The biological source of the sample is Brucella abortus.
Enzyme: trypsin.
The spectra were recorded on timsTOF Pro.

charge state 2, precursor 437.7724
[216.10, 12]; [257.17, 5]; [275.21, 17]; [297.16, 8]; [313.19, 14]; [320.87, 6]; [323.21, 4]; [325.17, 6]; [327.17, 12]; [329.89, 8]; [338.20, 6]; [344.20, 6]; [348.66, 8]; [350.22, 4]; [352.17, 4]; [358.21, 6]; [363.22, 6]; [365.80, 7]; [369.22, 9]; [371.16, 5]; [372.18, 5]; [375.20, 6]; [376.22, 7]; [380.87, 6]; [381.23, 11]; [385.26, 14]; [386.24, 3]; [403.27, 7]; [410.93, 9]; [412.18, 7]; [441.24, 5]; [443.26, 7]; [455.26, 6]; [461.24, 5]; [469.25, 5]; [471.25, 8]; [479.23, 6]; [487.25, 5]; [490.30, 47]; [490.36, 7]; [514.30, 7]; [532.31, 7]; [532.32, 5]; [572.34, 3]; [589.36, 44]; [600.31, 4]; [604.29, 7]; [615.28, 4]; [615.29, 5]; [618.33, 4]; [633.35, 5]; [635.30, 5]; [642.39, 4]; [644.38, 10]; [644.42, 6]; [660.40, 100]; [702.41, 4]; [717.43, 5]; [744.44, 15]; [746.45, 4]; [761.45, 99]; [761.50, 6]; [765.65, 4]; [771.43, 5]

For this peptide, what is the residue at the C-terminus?
K (lysine).

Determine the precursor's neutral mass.
Computed: 873.530 Da. Method: (m/z − 1.00728) × 2.

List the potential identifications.
* ITAVSQKK 0.99

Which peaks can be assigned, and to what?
{"y6": 660.40, "y7": 761.45, "y4": 490.30, "y5": 589.36, "y2": 275.21, "y3-H2O": 385.26, "internal SQ": 216.10, "y7 2+": 381.23, "internal VSQK": 443.26, "y6-H2O": 642.39, "y3-NH3": 386.24, "y5-NH3": 572.34}

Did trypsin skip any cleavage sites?
Uncut after K7; total 1.

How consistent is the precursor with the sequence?
The theoretical value, m/z 437.7715, yields a relative error of +2.1 ppm.

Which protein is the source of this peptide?
Small ribosomal subunit protein bS18 (rpsR, Q57ER3), residues 53 to 60.

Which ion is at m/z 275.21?
The identity of the m/z 275.21 peak is y2: the last 2 residues (KK), charge 1+.